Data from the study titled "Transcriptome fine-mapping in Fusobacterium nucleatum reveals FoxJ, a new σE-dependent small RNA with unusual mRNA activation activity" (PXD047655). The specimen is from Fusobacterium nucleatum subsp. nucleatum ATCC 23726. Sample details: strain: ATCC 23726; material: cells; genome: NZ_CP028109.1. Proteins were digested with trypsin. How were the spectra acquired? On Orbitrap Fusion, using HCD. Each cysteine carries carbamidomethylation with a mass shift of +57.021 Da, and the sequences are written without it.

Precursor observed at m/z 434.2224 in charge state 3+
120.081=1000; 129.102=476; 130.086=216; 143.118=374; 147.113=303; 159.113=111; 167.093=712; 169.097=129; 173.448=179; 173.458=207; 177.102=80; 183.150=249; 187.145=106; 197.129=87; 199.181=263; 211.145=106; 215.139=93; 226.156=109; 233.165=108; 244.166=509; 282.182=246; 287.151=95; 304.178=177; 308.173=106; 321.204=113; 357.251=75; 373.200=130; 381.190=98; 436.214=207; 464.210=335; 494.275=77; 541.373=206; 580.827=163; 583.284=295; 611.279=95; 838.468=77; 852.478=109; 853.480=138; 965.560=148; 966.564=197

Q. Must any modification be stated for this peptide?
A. No, none to report.

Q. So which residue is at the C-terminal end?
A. K, lysine.

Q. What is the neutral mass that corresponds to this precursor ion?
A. In daltons, 1299.645, from (m/z − 1.00728) × 3.

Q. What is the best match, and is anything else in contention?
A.
1. RFCFEGFLPK, probability 99%

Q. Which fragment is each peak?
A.
immonium F: 120.081
y1-H2O: 129.102
y1-NH3: 130.086
y1: 147.113
y2-H2O: 226.156
y2: 244.166
b2-NH3: 287.151
b2: 304.178
y3: 357.251
a3: 436.214
b3: 464.210
a4: 583.284
b4: 611.279